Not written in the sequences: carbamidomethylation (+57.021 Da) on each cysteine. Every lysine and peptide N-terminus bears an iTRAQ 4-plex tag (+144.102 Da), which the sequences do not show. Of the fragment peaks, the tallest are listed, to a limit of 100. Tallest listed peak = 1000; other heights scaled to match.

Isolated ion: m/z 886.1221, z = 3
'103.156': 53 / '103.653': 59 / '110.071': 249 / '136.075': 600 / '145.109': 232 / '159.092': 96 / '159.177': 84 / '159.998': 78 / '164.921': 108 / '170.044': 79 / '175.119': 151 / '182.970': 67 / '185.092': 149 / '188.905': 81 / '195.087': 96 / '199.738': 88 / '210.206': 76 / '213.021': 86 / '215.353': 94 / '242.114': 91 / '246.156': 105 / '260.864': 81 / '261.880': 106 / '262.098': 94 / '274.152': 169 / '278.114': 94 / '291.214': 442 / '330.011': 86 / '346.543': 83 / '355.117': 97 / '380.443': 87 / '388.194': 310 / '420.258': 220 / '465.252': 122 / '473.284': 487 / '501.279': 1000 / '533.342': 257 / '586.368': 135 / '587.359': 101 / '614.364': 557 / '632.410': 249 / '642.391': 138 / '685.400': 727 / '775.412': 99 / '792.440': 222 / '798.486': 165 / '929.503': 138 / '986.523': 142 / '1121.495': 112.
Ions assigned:
110.07 Imm-H
136.08 Imm-Y
145.11 tag ion
195.09 int(GH)
246.16 a1
274.15 b1
278.11 int(YN)
291.21 y1
355.12 int(GHC)
388.19 b2
420.26 y2
465.25 y6²⁺
473.28 a3
501.28 b3
533.34 y3
586.37 a4
614.36 b4
632.41 y4
685.40 b5
775.41 y5-NH3
792.44 y5
798.49 b6
929.50 y6
986.52 y7
Likeliest peptide: ENLLALTTTYYNEGHCVLEK
Estimated probability: 99%
Runners-up: nothing close
Molecular formula: C112[13C]6H186N28[15N]2O37S
Precursor error: -0.5 ppm
Share of listed intensity explained: 75%
Bond coverage: 13 of 19
Taxon: Mus musculus

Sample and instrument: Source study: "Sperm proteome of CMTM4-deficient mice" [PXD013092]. Organism(s): Mus musculus. Digestion of the proteins employed trypsin. Run on Q Exactive.